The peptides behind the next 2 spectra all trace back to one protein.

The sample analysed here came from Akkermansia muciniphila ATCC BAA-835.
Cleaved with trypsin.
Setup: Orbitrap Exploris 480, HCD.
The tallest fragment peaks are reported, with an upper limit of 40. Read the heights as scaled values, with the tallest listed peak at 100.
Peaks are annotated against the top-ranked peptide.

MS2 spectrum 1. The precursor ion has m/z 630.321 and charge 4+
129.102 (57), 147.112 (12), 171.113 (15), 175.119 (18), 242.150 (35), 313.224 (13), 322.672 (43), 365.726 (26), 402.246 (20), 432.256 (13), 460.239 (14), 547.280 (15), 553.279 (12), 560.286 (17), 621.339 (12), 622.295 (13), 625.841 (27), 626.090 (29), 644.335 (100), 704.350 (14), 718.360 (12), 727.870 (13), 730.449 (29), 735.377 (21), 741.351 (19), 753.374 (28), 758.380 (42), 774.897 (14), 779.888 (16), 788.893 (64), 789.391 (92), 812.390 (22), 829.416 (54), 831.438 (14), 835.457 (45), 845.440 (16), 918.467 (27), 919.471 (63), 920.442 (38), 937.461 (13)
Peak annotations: y1 +R 175.119; y3 +EK 432.256; y4 +D 547.280; y5 +P 644.335; y5++ 322.672; y6 +N 758.380; y7 +A 829.416; b7 789.391; b10++ +MKA 560.286; b14++ 753.374; b15++ +A 788.893; b16++ +I 845.440; y6-NH3 741.351; y7-NH3 812.390; b15-H2O++ 779.888; int GAI 242.150; int KAL 313.224
Candidate sequences:
#1 IDRAFADMKALESGAIANPDEKR: probable

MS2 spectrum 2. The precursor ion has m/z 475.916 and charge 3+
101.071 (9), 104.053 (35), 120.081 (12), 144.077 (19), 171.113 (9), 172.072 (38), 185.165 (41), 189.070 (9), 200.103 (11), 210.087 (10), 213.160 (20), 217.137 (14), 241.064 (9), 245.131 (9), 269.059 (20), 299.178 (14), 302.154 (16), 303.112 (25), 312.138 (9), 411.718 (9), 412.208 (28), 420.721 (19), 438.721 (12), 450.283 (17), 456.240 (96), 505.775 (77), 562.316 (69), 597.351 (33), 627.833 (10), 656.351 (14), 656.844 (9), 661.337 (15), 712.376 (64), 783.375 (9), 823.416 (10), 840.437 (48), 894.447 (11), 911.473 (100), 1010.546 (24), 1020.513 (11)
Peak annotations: y3 +FRK 450.283; y4 +F 597.351; y4++ 299.178; y5 +D 712.376; y6 +Q 840.437; y6++ 420.721; y7 +A 911.473; y7++ 456.240; y8 +V 1010.546; y8++ 505.775; y9++ +L 562.316; y10++ +M 627.833; y11++ +G 656.351; b2 +NG 172.072; b3 +M 303.112; y6-NH3 823.416; y6-H2O++ 411.718; y6-NH3++ 412.208; y7-NH3 894.447; a2 144.077; int VA 171.113; int LV-CO 185.165; int GM 189.070; int AQ 200.103; int LV 213.160; int ML-CO 217.137; int ML 245.131; int GML 302.154; immonium Q 101.071; immonium M 104.053; immonium F 120.081
Candidate sequences:
#1 NGMLVAQDFFRK: confident

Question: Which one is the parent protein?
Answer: Glucose-6-phosphate isomerase (pgi, B2UNS2).

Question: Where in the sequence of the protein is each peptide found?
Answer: IDRAFADMKALESGAIANPDEKR (40-62), NGMLVAQDFFRK (179-190).

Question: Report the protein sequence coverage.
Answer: covered=35; length=515 residues; coverage=7%